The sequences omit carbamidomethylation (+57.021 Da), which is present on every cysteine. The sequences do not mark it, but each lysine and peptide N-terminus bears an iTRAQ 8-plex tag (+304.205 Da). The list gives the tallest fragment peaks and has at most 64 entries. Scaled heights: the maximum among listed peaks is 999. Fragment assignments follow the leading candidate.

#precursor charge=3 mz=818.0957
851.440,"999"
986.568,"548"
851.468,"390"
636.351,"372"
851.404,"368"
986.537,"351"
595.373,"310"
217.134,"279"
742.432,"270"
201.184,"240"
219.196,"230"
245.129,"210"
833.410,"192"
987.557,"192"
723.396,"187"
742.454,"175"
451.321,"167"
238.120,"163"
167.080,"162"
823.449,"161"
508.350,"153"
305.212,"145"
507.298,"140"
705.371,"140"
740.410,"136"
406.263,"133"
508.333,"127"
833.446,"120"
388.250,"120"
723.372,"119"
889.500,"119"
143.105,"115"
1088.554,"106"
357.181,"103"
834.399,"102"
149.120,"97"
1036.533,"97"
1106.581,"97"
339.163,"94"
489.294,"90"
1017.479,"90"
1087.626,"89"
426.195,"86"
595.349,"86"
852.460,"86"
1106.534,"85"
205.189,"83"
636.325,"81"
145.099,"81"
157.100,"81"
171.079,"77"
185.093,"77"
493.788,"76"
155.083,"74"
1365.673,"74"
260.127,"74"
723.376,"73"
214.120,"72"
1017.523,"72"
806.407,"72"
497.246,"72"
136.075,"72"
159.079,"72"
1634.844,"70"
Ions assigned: y(1) (451.321), y(2) (508.333), y(3) (595.373), y(4) (742.432), y(5) (889.500), y(6) (986.568), y(6)^2 (493.788), y(7) (1087.626), b(1) (406.263), b(2) (507.298), b(3) (636.351), b(4) (723.376), b(5) (851.440), b(8) (1106.581), b(11) (1365.673), b(2)-H2O (489.294), b(4)-H2O (705.371), b(5)-H2O (833.446), b(5)-NH3 (834.399), b(7)-H2O (1017.523), b(8)-H2O (1088.554), a(5) (823.449), int(PS-H2O) (167.080), int(PS) (185.093), int(PF-CO) (217.134), int(PF) (245.129), whole tag (305.212)
ID: TTESQPSATSATPFFSGK
Confidence: near certain
PTMs: only the fixed ones; Calculated monoisotopic mass: 2451.2743 Da; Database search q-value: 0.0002; Source protein: Adenosine deaminase RNA specific (ADAR, A0ABI7YZ95); Protein's organism: Felis catus; Observed mass: 2451.265 Da; Residues the ladder does not order: P6-A8, T9-A11

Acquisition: The biological source of the sample is Felis catus. The sample: time: 7 days post-infection. The proteins were cleaved with trypsin. Instrument: TripleTOF 5600.